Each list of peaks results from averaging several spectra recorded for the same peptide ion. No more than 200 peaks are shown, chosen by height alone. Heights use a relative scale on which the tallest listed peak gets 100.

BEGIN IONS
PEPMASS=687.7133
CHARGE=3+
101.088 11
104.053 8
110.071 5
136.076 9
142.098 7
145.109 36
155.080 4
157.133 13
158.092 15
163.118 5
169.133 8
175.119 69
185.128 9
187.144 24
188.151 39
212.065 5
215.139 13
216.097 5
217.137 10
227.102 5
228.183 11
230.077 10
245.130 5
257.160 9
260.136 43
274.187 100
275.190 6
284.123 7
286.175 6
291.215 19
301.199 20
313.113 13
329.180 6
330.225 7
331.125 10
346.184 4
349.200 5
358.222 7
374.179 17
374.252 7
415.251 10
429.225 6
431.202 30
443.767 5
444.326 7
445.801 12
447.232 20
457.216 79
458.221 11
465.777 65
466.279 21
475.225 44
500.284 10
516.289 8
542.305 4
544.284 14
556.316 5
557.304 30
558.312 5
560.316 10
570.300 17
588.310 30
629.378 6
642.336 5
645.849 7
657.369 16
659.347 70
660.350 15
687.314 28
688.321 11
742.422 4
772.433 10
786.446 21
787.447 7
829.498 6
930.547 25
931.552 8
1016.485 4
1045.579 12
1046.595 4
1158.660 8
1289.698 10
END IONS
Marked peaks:
- y1, 175.119
- y2, 274.187
- y4, 500.284
- y5, 557.304
- y6, 829.498
- y6++, 415.251
- y7, 930.547
- y7++, 465.777
- y8, 1045.579
- y9, 1158.660
- y10, 1289.698
- b1, 260.136
- b2, 374.179
- b3, 475.225
- b4, 588.310
- b5, 659.347
- b6, 772.433
- y1-NH3, 158.092
- y2-NH3, 257.160
- b3-H2O, 457.216
- b4-H2O, 570.300
- a2, 346.184
- a3, 447.232
- a4, 560.316
- int(GP), 155.080
- int(IA-CO), 157.133
- int(IA), 185.128
- int(TI-CO), 187.144
- int(TI), 215.139
- int(NT), 216.097
- int(IM-CO), 217.137
- int(PE), 227.102
- int(IM), 245.130
- int(GPE), 284.123
- int(TIA), 286.175
- int(NTI), 329.180
- int(K[+144.1021]G), 330.225
- int(TK[+144.1021]), 374.252
- int(K[+144.1021]GPE), 556.316
- imm M, 104.053
- intact tag, 145.109
- y2 M+1, 275.190
- b3-H2O M+1, 458.221
- y7++ M+1, 466.279
- y5 M+1, 558.312
- b5 M+1, 660.350
- y7 M+1, 931.552
- y8 M+1, 1046.595
ID: [+144.1021]-DNTIAIMLDTK[+144.1021]GPEVR (firm)
PTMs: an iTRAQ 4-plex tag on the N-terminus and an iTRAQ 4-plex tag on K11 | Molecular formula: C83[13C]6H153N23[15N]2O28S | Calculated monoisotopic mass: 2060.1180 Da | Backbone bonds with an ion: 14 of 15 | From protein: Plastidial pyruvate kinase 2 (PKP2, Q9FLW9) | Protein's organism: Arabidopsis thaliana | Residues the ladder does not order: P13-E14

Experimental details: The sample material stems from Arabidopsis thaliana. The peptide ions were fragmented by HCD.